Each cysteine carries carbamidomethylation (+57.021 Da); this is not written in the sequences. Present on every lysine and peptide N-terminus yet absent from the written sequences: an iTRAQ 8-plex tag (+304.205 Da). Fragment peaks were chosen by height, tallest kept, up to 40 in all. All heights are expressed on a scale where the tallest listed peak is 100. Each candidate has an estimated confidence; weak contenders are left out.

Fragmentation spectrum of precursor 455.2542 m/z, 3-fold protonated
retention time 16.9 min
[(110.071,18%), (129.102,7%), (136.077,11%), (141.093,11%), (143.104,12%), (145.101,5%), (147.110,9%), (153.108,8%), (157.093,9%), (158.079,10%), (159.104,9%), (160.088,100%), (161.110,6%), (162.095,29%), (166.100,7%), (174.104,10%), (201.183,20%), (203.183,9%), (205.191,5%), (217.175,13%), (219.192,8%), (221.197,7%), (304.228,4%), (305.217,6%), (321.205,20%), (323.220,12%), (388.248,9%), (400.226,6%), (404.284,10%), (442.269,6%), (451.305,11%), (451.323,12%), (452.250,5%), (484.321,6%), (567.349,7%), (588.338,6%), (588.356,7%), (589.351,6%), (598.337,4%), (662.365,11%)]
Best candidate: M[Oxidation]IHPNLYR - high, 90%
Monoisotopic mass: 1362.7385 Da | Precursor error: +1.7 ppm | Matched intensity: 11% | Protein match: SEC24 homolog B, COPII coat complex component (Sec24b, Q80ZX0) | Location: 1099-1106 | Stretches of unproven order: I2-H3, N5-R8
Peaks accounted for:
| m/z | ion |
|---|---|
| 110.07 | imm. H |
| 136.08 | imm. Y |
| 400.23 | b4^2 |
| 452.25 | b1 |
| 662.37 | y5 |

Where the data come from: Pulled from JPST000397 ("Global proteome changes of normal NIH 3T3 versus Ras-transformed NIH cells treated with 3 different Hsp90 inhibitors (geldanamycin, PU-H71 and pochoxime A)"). The sample comes from Mus musculus. Sample conditions: material: cultured fibroblast cells; time: 24 h treatment; medium: DMEM with 10% fetal bovine serum; mixed in run: normal NIH-3T3 and Ras-transformed NIH-3T3 cells treated with vehicle (DMSO), geldanamycin, PU-H71 or pochoxime A. For digestion, trypsin was used. The mass spectrometer used for acquisition was TripleTOF 5600.